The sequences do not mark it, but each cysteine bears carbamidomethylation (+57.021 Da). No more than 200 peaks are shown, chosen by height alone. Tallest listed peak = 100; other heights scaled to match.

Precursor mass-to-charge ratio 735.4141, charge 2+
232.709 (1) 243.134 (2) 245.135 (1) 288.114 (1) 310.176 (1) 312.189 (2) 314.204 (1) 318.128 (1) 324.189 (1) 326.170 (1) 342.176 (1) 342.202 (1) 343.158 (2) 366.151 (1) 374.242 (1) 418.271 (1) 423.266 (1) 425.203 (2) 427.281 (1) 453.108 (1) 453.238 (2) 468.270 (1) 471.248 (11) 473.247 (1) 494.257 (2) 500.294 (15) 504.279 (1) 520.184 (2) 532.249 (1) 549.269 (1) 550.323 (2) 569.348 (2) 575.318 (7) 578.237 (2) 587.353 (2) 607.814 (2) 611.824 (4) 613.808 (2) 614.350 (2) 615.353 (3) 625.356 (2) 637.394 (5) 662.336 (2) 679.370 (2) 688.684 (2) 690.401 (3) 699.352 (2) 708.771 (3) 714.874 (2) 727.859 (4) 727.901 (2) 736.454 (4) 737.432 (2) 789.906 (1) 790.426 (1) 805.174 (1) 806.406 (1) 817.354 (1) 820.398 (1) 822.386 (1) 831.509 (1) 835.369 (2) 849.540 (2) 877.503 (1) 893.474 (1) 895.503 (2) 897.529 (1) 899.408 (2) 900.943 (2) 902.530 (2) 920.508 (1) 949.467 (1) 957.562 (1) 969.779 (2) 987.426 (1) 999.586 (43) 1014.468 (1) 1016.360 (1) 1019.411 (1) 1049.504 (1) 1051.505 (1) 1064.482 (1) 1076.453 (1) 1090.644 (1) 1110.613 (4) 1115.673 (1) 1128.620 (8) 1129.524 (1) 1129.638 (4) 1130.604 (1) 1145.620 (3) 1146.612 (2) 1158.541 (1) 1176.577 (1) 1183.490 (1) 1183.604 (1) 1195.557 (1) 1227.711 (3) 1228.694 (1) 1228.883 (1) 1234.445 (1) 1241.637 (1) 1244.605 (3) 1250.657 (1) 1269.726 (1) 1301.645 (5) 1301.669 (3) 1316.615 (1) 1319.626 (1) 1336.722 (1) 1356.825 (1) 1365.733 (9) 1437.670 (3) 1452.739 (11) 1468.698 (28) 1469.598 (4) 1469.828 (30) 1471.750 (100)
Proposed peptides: {"ELVEPK[hydroxyisobutyryl]LAELSR": "highly likely"}
Mods: hydroxyisobutyrylation on K6
Theoretical neutral mass: 1468.8137 Da
Mass error: -0.0 ppm
Cleavages seen: 6 of 11
Taxon: Mus musculus
Order taken from the database: E1-L2, K6-L7, E9-R12
Fragment matches: 243.13 b2, 314.20 a3, 324.19 b3-H2O, 326.17 internal-VEP, 342.20 b3, 453.24 b4-H2O, 471.25 b4, 500.29 y8++, 504.28 y4, 575.32 y5, 614.35 y10++, 625.36 internal-PK[hydroxyisobutyryl]LAE, 877.50 b7-H2O, 895.50 b7, 902.53 y7, 999.59 y8, 1110.61 y9-H2O, 1128.62 y9, 1227.71 y10, 1469.83 prec

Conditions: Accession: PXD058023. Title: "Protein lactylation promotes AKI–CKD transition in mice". Species of origin: Mus musculus. Experimental condition: material: kidney. Peptides were generated by digestion with trypsin. The instrument used was timsTOF Pro. The software merged each recognised isotope cluster into one peak at charge 1.